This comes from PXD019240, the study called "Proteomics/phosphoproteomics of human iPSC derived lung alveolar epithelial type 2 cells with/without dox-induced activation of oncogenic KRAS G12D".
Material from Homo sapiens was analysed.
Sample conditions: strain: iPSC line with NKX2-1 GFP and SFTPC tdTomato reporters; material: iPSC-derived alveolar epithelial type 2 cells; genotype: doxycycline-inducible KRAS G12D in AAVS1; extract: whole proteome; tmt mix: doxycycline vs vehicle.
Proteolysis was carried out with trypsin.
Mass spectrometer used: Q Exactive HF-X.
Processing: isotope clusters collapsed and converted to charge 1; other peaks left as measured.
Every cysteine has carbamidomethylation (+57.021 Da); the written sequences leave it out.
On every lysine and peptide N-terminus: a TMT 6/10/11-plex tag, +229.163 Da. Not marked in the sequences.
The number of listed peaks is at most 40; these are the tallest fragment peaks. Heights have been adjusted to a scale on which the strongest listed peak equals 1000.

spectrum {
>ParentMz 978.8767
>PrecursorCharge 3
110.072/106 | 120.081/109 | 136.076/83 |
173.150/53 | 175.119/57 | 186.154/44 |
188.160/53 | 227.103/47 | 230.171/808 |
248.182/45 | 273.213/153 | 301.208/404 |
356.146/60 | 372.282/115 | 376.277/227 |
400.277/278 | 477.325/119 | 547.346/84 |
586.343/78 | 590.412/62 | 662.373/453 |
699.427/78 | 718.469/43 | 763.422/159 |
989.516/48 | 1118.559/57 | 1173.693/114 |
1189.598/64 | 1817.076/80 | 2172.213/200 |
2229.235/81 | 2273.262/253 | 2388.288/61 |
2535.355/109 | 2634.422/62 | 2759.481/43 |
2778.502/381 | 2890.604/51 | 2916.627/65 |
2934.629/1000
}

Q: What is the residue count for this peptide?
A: 22 residues long.

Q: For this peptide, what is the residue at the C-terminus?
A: Lysine, symbol K.

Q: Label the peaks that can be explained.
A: {"y1 +K": 376.277, "y2 +T": 477.325, "y3 +L": 590.412, "y4 +Q": 718.469, "y8": 1173.693, "y14": 1817.076, "y17 +PEE": 2172.213, "y18 +T": 2273.262, "y19 +D": 2388.288, "y20 +F": 2535.355, "y21 +V": 2634.422, "b1 +A": 301.208, "b2 +V": 400.277, "b3 +F": 547.346, "b4 +D": 662.373, "b5 +T": 763.422, "b7 +PE": 989.516, "b8 +E": 1118.559, "b9 +A": 1189.598, "a1": 273.213, "a2": 372.282, "precursor": 2934.629, "int PE": 227.103, "int PEE": 356.146, "imm. F": 120.081, "intact tag": 230.171}

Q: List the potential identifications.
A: AVFDTPEEAFGVLRPVCVQLTK - 99%

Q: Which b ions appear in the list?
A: b1, b2, b3, b4, b5, b7, b8 and b9.

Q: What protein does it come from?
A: TELO2-interacting protein 1 homolog (TTI1, O43156), residues 2 to 23.

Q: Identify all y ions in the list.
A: y1, y2, y3, y4, y8, y14, y17, y18, y19, y20 and y21.